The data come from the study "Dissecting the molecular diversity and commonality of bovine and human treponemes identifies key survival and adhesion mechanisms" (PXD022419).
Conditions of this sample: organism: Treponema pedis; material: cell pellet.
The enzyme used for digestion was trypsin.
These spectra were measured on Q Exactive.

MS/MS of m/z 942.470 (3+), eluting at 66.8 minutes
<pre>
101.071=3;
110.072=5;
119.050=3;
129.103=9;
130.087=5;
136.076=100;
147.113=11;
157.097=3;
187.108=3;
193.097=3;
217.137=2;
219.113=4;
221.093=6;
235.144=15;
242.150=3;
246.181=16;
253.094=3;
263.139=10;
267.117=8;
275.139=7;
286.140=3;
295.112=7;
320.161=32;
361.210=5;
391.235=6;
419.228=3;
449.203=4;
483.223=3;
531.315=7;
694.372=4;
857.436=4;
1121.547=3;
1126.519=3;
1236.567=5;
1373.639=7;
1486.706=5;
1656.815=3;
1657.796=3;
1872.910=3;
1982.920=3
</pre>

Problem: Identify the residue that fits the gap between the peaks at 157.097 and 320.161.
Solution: The separation is 163.064, consistent with tyrosine (Y) at residue mass 163.063.

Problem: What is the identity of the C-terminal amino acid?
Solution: Lysine, K.

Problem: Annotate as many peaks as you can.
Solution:
y1	147.113
y2	246.181
y3	361.210
y5	531.315
y6	694.372
y7	857.436
y9	1121.547
y10	1236.567
y11	1373.639
y12	1486.706
y14	1656.815
b2	157.097
b3	320.161
b4	419.228
y1-17	130.087
y17-17	1982.920
a2	129.103
a4	391.235
internal GY-28	193.097
internal GY	221.093
internal YV-28	235.144
internal LQ	242.150
internal HD	253.094
internal YV	263.139
internal YM-28	267.117
internal GID	286.140
internal YM	295.112
internal YGID	449.203
internal GYVY	483.223
imm(Q)	101.071
imm(H)	110.072
imm(Y)	136.076

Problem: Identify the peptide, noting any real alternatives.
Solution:
1) VGYVYMLQSQGLLHDTYYYGIDVK (prob. 0.99)

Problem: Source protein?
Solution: Glycine reductase complex proprotein GrdE2 (grdE-2, S6A1E5, Treponema pedis), residues 186 to 209.

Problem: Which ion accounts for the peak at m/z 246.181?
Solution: The peak at m/z 246.181 is y2: the last 2 residues (VK), charge 1+.